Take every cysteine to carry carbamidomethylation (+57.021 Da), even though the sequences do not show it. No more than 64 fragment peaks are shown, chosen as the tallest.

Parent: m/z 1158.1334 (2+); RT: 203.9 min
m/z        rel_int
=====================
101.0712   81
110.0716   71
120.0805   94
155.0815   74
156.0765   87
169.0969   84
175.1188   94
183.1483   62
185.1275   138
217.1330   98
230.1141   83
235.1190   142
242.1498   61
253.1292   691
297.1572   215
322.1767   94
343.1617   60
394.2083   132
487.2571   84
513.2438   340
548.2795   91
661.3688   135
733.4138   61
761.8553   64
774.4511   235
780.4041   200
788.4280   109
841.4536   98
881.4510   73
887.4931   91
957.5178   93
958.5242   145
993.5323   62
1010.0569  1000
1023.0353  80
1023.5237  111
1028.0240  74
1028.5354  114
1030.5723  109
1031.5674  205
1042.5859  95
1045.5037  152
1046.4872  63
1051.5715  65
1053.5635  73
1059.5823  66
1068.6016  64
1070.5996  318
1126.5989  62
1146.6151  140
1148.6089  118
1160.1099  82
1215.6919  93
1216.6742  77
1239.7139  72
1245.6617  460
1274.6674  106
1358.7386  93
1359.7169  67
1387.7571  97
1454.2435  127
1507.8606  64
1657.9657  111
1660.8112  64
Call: PAQPPGPAQILPPGLTPGLPYPH
Estimated confidence: firm
PTMs: none
Chemical formula: C110H167N27O28
Bond coverage: 12 of 22
Organism: Homo sapiens
Order not fixed by the main ion series: P1-A2, P5-G6, P7-I10, P13-L15, P17-L19, P20-Y21
Assignments: y(20)++ 1010.0569 | y(2)+ 253.1292 | y(12)+ 1245.6617 | y(4)+ 513.2438 | b(11)+ 1070.5996 | b(3)+ 297.1572 | y(7)+ 780.4041 | y(2)-H2O+ 235.1190 | b(4)+ 394.2083 | y(11)+ 1148.6089 | b(10)+ 957.5178 | y(13)+ 1358.7386 | b(6)+ 548.2795 | y(1)+ 156.0765 | b(2)+ 169.0969 | imm Q 101.0712 | internal PG 155.0815 | y(8)+ 881.4510 | b(11)-NH3+ 1053.5635 | imm H 110.0716 | internal QI 242.1498

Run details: The sample was sourced from Homo sapiens. The sample: material: FFPE prostate tissue; method: super-SILAC spike-in, SAX fractionation, Q Exactive. Fragmentation technique: HCD.